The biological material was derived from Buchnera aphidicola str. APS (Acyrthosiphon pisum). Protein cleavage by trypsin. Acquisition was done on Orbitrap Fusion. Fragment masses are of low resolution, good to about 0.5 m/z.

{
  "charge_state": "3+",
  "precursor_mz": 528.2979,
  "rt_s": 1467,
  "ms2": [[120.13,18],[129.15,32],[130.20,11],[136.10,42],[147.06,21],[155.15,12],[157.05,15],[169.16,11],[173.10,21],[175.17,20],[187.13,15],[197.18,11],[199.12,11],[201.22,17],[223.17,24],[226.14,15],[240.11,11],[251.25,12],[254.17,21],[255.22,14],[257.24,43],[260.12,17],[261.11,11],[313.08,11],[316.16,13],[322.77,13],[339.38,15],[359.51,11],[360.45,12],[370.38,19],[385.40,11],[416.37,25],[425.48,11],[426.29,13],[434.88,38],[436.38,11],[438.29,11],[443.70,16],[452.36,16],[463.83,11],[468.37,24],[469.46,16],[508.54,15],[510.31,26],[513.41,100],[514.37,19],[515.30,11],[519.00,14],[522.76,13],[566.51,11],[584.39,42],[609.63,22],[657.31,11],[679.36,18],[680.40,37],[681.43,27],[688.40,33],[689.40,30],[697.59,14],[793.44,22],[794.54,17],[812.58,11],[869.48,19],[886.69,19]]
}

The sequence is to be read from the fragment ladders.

Given a precursor m/z of 528.2979 and a charge of 3+, the neutral mass equals 1581.872 Da.

Beginning at water plus a proton (19.018), read the y ions from the C-terminus:
y1 147.06: +128.04 = K/Q
y2 260.12: +113.06 = L/I
y3 359.51: +99.39 = V
y4 416.37: +56.86 = G
y5 513.41: +97.04 = P
y7 697.59: +184.18 = a gap that could be A + L/I, or P + S
y8 812.58: +114.99 = D
How far from the last y ion to MH+? 770.30 = a stretch of undetermined residues

b series, read from the N-terminus, beginning at a proton (1.007):
b2 257.24: +256.23 = perhaps K/Q + K/Q
b3 370.38: +113.14 = L/I

Joining the ladders at b 370.38 and y 812.58: 400.93 = a stretch of undetermined residues

Partial sequence: (256.23 Da)L(400.93 Da)D(184.18 Da)PGVL(K/Q). Each L may be isoleucine.

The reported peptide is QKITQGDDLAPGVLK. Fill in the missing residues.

256.23: QK, 256.154 by calculation
400.93: TQGD, 401.155 by calculation
184.18: LA, 184.121 by calculation
The peptide's calculated mass is 1581.873 Da.

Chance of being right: 99%
Ion assignments: 129.15 = y1-H2O+ or b2++ | 147.06 = y1+ | 257.24 = b2+ | 260.12 = y2+ | 359.51 = y3+ | 370.38 = b3+ | 416.37 = y4+ | 434.88 = b8-H2O++ | 443.70 = b8++ | 513.41 = y5+ | 514.37 = y5+ isotope | 584.39 = y6+ or b11++ | 697.59 = y7+ | 812.58 = y8+